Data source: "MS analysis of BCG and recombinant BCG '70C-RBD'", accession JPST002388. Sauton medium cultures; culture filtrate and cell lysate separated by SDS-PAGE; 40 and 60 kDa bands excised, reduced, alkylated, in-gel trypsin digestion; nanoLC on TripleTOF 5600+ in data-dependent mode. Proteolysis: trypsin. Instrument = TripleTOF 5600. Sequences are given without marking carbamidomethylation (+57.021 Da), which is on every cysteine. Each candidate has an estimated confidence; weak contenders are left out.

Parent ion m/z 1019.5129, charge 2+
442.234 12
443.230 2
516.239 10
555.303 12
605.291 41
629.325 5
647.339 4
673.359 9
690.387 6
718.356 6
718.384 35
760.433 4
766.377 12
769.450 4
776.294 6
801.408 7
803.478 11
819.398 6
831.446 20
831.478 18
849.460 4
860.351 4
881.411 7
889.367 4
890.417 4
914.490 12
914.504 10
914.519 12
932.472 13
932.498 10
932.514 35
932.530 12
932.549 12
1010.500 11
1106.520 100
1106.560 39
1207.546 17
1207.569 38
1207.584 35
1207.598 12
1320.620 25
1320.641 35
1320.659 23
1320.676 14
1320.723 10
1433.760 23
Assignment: AYGAELILTPGADGM(+31.99)SGAIAK
Probability: 35%
Labelled peaks:
605.291  b6
690.387  a7
718.384  b7
766.377  y8
831.446  b8
881.411  y9
914.504  b9-H2O
932.514  b9
1010.500  precursor-H2O^2+
1106.520  y12
1207.569  y13
1320.641  y14